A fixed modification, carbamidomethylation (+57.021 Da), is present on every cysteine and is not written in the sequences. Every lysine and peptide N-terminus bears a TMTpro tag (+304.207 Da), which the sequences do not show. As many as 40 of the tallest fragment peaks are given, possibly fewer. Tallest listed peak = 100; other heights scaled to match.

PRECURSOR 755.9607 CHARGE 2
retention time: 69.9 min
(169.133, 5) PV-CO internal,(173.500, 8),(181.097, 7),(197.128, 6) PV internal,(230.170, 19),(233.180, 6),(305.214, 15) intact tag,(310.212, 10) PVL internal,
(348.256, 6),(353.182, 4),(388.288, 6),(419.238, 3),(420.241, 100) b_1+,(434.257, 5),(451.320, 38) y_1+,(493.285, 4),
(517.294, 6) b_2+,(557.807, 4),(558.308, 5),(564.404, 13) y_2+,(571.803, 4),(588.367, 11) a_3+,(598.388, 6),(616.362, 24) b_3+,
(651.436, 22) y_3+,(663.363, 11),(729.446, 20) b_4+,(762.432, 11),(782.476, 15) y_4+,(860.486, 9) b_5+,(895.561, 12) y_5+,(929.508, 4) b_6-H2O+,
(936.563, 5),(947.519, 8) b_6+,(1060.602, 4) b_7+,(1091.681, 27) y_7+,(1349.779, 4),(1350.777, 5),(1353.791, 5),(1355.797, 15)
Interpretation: DPVLMSLK (confidence 99%)
Chemical formula: C56[13C]14H121N11[15N]4O18S
Monoisotopic mass: 1509.9086 Da
Mass error: -1.1 ppm
Matched intensity: 71%
From protein: Coronin (Coro2b, F1LMV9)
Protein's organism: Rattus norvegicus
Order not fixed by the main ion series: none

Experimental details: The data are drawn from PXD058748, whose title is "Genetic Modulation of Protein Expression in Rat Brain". Derived from Rattus norvegicus. Experimental condition: material: whole brain. Protease: trypsin. The spectra come from Orbitrap Fusion, and fragmentation was by HCD.